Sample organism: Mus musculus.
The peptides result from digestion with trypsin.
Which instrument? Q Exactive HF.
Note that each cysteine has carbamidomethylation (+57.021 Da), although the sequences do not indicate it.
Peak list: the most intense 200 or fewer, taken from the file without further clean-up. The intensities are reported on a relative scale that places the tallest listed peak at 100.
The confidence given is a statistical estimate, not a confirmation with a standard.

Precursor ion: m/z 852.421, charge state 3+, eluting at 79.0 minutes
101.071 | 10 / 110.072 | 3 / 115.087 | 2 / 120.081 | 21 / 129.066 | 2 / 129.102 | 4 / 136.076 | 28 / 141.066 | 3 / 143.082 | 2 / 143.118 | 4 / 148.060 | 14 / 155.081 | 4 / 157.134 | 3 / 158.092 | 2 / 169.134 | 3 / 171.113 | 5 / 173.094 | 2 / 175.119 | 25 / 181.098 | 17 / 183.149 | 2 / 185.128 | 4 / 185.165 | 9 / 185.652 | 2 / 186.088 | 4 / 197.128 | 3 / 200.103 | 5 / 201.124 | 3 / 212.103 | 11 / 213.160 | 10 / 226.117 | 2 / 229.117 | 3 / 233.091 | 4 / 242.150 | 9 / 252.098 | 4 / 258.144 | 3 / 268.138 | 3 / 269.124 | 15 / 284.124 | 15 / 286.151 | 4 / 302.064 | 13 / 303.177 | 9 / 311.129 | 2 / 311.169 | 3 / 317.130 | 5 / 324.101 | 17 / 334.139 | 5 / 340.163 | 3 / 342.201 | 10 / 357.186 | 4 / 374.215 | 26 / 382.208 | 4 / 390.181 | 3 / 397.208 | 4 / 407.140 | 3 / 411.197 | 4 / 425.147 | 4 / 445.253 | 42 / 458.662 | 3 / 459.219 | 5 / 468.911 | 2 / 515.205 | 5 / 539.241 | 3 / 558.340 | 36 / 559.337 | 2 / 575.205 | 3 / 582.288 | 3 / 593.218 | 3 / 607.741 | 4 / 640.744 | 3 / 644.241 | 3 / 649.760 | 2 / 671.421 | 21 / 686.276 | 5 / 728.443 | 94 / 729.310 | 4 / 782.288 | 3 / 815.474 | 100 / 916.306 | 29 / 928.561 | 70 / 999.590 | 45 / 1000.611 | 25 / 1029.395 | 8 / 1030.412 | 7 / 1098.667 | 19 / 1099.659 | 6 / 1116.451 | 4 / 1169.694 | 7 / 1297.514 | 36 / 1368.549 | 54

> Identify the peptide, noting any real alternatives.
YCTFNDDIQGTAAVALSGLLAAQR
Assignment confidence: firm
Could also be: none found

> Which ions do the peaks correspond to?
y1: 175.119
y2: 303.177
y3: 374.215
y4: 445.253
y5: 558.340
y6: 671.421
y7: 728.443
y8: 815.474
y9: 928.561
y10: 999.590
y11: 1098.667
y12: 1169.694
b2: 324.101
b3: 425.147
b7: 916.306
b8: 1029.395
y1-NH3: 158.092
y2-NH3: 286.151
y3-NH3: 357.186
b3-H2O: 407.140
b11-H2O: 1297.514
b12-H2O: 1368.549
int(AA-CO): 115.087
int(AA): 143.082
int(AV-CO): 143.118
int(TA-H2O): 155.081
int(AL-CO): 157.134
int(AV): 171.113
int(TA): 173.094
int(AL): 185.128
int(QG): 186.088
int(AQ): 200.103
int(LS): 201.124
int(DI): 229.117
int(IQ): 242.150
int(LSG): 258.144
immonium Q: 101.071
immonium F: 120.081
immonium Y: 136.076